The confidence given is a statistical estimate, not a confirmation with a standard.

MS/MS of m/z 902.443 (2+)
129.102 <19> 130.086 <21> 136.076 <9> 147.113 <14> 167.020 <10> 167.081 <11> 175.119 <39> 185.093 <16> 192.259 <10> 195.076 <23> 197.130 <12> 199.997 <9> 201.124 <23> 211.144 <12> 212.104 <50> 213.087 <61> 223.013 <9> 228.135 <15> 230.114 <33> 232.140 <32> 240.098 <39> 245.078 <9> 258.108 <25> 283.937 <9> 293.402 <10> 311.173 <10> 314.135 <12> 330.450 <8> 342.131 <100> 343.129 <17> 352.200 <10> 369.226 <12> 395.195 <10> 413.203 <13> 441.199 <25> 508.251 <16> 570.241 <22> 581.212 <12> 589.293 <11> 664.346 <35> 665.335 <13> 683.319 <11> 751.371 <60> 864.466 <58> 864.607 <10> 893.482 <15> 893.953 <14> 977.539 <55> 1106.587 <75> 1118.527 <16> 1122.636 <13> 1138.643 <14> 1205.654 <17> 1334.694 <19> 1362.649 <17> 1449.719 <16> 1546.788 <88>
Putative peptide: QEPDEVEILSGVFEGR 99%
Modifications: none | Calculated monoisotopic mass: 1802.8687 Da | Explained intensity: 54%
Peak annotations:
342.131  internal-EPD
1106.587  y10
213.087  internal-PD
751.371  y7
977.539  y9
175.119  y1
240.098  b2-H2O
664.346  y6
230.114  a2
232.140  y2
258.108  b2
441.199  internal-PDEV
201.124  internal-LS
570.241  internal-PDEVE
1334.694  y12
1205.654  y11
508.251  y4
185.093  internal-PD-CO
1449.719  y13
683.319  internal-PDEVEI
245.078  internal-DE

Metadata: The digest was prepared with trypsin. Fragment spectra were generated by HCD and measured on Q Exactive.